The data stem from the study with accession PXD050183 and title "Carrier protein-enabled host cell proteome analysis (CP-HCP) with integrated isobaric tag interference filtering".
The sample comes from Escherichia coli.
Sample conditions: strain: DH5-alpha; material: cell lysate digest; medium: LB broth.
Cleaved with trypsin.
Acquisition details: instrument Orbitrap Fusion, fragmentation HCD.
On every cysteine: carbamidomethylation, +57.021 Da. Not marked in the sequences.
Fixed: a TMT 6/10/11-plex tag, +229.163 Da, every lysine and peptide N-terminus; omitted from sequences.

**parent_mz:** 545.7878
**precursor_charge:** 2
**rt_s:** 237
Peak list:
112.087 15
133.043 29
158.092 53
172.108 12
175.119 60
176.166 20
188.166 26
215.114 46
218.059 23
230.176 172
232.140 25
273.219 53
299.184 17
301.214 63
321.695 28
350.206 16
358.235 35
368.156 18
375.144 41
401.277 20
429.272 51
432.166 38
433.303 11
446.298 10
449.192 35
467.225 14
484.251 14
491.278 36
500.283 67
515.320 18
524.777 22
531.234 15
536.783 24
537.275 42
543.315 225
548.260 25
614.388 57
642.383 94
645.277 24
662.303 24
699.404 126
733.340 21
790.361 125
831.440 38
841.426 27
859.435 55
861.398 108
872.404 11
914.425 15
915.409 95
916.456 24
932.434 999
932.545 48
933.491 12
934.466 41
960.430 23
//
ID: AGANVGCGR
Confidence: secure, 99%
Other possibilities: none
Calculated mass: 1089.5552 Da
Share of listed intensity explained: 41%
Cleavages seen: 8 of 8
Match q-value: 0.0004
From protein: Large ribosomal subunit protein bL27 (rpmA, P0A7M0)
Location: 47-55
Organism: Escherichia coli
Precursor neutral mass: 1089.561 Da
Peptide ends: one end was not made by the enzyme
Explained peaks:
mz,ion
112.087,imm R-NH3
133.043,imm C(cam)
158.092,y1-NH3+
175.119,y1+
215.114,y2-NH3+
232.140,y2+
358.235,b2+
375.144,y3-NH3+
401.277,a3+
429.272,b3+
432.166,y4-NH3+
449.192,y4+
531.234,y5-NH3+
536.783,parent-H2O++
537.275,parent-NH3++
543.315,b4+
548.260,y5+
614.388,a5+
642.383,b5+
645.277,y6-NH3+
662.303,y6+
699.404,b6+
733.340,y7+
790.361,y8+
831.440,a7+
841.426,b7-H2O+
859.435,b7+
916.456,b8+